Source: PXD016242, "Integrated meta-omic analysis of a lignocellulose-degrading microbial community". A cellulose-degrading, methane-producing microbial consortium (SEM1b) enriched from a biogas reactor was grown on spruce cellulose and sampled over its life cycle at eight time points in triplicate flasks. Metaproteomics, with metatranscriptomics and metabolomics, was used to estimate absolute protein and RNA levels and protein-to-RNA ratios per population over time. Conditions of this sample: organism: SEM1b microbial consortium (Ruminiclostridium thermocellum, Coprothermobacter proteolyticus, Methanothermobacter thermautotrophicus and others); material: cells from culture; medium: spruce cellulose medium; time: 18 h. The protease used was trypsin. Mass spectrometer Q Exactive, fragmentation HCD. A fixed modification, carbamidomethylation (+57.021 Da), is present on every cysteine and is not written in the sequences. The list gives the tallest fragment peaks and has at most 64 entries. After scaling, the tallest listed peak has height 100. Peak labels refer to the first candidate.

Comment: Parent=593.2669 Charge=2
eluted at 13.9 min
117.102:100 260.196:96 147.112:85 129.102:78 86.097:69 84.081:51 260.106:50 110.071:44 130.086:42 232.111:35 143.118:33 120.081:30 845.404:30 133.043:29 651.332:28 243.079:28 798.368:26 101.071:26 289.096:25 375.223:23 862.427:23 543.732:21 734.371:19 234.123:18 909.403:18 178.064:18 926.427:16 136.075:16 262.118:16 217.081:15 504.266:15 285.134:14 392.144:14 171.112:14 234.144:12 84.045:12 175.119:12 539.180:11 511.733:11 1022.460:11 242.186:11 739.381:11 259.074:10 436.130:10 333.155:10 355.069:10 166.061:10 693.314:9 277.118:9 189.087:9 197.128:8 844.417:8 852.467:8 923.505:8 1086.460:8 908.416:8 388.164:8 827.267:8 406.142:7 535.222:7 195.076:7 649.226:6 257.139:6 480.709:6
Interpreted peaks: y2 260.196; y1 147.112; y1-H2O 129.102; Imm-L/I 86.097; Imm-K-NH3 84.081; b2 260.106; y1-NH3 130.086; a2 232.111; Imm-F 120.081; Imm-C(cam) 133.043; y5 651.332; y6 798.368; Imm-Q 101.071; int. CQ 289.096; y3 375.223; y7-CH4SO 862.427; y8 2+ 543.732; y6-CH4SO 734.371; y7-NH3 909.403; y7 926.427; y4 504.266; int. FED 392.144; Imm-E-H2O 84.045; int. M[+15.9949]FED 539.180; y8-CH4SO 2+ 511.733; y8-CH4SO 1022.460; y2-H2O 242.186; int. CQM[+15.9949] 436.130; int. FE 277.118; y8 1086.460; y7-H2O 908.416; b3 388.164; y8-NH3 2+ 535.222
Assignment: VCQM[+15.9949]FEDLK (0.99)
Mods: oxidation on M4
Calculated monoisotopic mass: 1184.5206 Da
Error: -1.1 ppm
Intensity explained: 64%
Protein match: Citrate synthase (Cthe_3027, A3DJU4)
Residues: 289-297
Protein's organism: Acetivibrio thermocellus
Observed mass: 1184.519 Da
Order not fixed by the main ion series: none